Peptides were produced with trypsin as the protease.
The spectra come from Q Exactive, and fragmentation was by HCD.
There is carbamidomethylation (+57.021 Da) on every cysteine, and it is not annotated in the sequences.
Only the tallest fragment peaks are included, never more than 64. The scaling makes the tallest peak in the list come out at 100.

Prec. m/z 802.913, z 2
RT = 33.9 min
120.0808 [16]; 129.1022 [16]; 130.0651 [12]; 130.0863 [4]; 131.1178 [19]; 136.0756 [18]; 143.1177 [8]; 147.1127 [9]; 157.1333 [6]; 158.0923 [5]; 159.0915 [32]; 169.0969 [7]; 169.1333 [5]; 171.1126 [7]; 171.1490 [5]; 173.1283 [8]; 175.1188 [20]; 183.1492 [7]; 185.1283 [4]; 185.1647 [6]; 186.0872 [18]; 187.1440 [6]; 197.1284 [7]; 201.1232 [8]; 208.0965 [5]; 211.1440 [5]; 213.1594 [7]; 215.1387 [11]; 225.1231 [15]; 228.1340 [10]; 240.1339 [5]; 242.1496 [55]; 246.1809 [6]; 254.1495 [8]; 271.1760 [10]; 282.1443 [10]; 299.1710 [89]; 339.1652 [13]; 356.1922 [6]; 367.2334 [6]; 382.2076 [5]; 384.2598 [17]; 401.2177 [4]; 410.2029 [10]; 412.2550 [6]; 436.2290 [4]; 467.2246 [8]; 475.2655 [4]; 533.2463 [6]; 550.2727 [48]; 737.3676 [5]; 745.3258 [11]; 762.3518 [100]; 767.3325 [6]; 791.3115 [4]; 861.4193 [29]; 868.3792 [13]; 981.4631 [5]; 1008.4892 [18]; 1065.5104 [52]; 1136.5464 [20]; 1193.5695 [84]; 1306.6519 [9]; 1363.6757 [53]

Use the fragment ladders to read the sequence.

The precursor sits at m/z 802.913 with charge 2+, so the neutral mass is 1603.811 Da.

For the y series, read from the C-terminus and start from water plus a proton (19.018):
y1 175.1188: +156.1010 = R
y3 436.2290: +261.1102 = possibly F + N (order not shown)
y4 550.2727: +114.0437 = N
y6 762.3518: +212.0791 = possibly D + P (order not shown)
y7 861.4193: +99.0675 = V
y8 1008.4892: +147.0699 = F
y9 1065.5104: +57.0212 = G
y10 1136.5464: +71.0360 = A
y11 1193.5695: +57.0231 = G
y12 1306.6519: +113.0824 = L/I
y13 1363.6757: +57.0238 = G
Taking the last y ion from MH+ leaves 241.14 = possibly L/I + Q (order not shown)

b series, read from the N-terminus, beginning at a proton (1.007):
b2 242.1496: +241.1423 = possibly L/I + Q (order not shown)
b3 299.1710: +57.0214 = G
b4 412.2550: +113.0840 = L/I

What the steps support is [gap 241.1423]GLGAGFV[gap 212.0791]N[gap 261.1102]R; they leave the rest open. Any L could be I.

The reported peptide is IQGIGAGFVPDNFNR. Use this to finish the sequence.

IQ weighs 241.143, for the gap of 241.1423.
PD weighs 212.080, for the gap of 212.0791.
FN weighs 261.111, for the gap of 261.1102.
The peptide's calculated mass is 1603.811 Da.

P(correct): 99%
Labelled peaks:
mz,ion
120.0808,Imm-F
143.1177,internal GI-CO
158.0923,y(1)-NH3
169.1333,internal VP-CO
171.1126,internal GI
175.1188,y(1)
186.0872,internal QG
197.1284,internal VP
225.1231,b(2)-NH3
228.1340,internal GIG
242.1496,b(2)
271.1760,a(3)
282.1443,b(3)-NH3
299.1710,b(3)
356.1922,internal QGIG
384.2598,a(4)
401.2177,internal GFVP
412.2550,b(4)
436.2290,y(3)
533.2463,y(4)-NH3
550.2727,y(4)
737.3676,y(14)-H2O(2+)
745.3258,y(6)-NH3
762.3518,y(6)
861.4193,y(7)
1008.4892,y(8)
1065.5104,y(9)
1136.5464,y(10)
1193.5695,y(11)
1306.6519,y(12)
1363.6757,y(13)